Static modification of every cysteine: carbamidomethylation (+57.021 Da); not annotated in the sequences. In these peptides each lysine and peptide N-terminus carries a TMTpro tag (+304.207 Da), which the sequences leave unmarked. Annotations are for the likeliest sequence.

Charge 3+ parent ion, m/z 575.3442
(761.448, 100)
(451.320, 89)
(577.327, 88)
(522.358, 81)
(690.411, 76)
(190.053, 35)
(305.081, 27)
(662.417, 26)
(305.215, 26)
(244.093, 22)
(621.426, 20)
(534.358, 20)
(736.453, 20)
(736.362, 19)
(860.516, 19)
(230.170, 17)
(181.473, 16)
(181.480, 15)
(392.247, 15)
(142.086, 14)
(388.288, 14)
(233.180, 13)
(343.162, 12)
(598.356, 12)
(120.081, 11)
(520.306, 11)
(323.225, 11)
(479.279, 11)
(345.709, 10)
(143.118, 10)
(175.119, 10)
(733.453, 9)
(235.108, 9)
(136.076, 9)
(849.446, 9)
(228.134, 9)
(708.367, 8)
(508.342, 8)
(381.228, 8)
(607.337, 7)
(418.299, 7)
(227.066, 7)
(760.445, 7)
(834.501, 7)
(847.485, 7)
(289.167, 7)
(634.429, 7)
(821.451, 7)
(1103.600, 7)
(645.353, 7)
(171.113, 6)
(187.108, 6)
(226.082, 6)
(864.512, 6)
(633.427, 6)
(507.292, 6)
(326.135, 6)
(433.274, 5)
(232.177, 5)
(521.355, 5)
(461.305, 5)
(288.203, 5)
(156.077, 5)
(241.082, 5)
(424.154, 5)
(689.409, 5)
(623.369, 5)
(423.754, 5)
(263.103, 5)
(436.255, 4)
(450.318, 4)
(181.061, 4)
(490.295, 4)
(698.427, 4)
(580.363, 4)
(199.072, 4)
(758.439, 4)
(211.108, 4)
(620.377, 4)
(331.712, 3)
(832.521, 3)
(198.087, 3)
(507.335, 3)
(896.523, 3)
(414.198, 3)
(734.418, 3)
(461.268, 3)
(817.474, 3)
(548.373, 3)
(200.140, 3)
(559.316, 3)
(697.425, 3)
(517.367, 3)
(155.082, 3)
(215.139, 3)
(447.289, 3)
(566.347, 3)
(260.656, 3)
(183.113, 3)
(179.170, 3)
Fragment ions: y1 +K 451.32, y2 +A 522.36, y3 +V 621.43, y4 +D 736.45, y5 +Q 864.51, b1 +S 392.25, b2 +Q 520.31, b3 +G 577.33, b4 +L 690.41, b5 +A 761.45, b6 +V 860.52, b8 +QD 1103.60, y5-NH3 847.49, y5-H2O²⁺ 423.75, b3-H2O 559.32, a4 662.42, a5 733.45, a6 832.52, int(GL-CO) 143.12, int(GL) 171.11, int(VQ-CO) 200.14, int(VQ) 228.13, int(QD) 244.09, int(VQD) 343.16, int(AVQD) 414.20, whole tag 305.22
Leading candidate: SQGLAVQDVAK (99%)
Mods: only the fixed ones; Calculated monoisotopic mass: 1723.0125 Da; Error: -1.0 ppm; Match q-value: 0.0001; Protein's organism: Mus musculus; Observed mass: 1723.011 Da

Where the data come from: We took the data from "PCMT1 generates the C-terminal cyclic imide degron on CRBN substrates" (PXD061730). Species listed for the study: Homo sapiens and Mus musculus. Sample conditions: run type: fraction series; material: hippocampus; tmt channels: wild type and Crbn knockout mice (4 each); fraction: 7. Digestion: trypsin. Instrument: Orbitrap Eclipse; fragmentation: HCD.